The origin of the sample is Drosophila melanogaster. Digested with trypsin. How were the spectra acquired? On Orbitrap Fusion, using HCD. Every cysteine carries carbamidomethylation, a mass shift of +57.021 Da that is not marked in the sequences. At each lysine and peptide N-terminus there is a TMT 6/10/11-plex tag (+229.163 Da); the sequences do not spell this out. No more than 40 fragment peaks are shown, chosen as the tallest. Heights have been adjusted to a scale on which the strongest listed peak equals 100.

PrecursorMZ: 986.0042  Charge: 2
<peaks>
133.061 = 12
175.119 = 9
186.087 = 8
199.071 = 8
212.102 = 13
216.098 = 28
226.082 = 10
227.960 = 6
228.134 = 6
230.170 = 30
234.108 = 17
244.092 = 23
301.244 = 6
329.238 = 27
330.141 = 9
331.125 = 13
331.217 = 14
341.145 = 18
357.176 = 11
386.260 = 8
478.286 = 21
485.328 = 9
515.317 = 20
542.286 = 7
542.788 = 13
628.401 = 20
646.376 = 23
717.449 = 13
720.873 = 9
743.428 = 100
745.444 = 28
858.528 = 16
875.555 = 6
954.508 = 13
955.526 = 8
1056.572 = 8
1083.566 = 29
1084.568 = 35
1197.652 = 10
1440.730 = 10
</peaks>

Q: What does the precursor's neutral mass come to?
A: Subtract 1.00728 from the m/z and multiply the result by 2: 1969.994 Da.

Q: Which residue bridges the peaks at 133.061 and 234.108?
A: They sit 101.047 apart, and that matches threonine (T) (residue mass 101.048).

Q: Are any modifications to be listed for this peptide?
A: Nope.

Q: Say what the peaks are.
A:
743.428	b4
1084.568	b7 iso1
230.170	cleaved tag
1083.566	b7
216.098	y2-H2O
329.238	b1
244.092	internal NE
515.317	b2
628.401	b3
341.145	internal PNE
234.108	y2
212.102	internal PN
331.125	y3-NH3
133.061	y1
357.176	internal NEI
226.082	internal NE-H2O
330.141	y3-H2O
186.087	internal AN
301.244	a1
228.134	internal IN

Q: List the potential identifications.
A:
  VWLDPNEINEIANTN (confidence 0.99)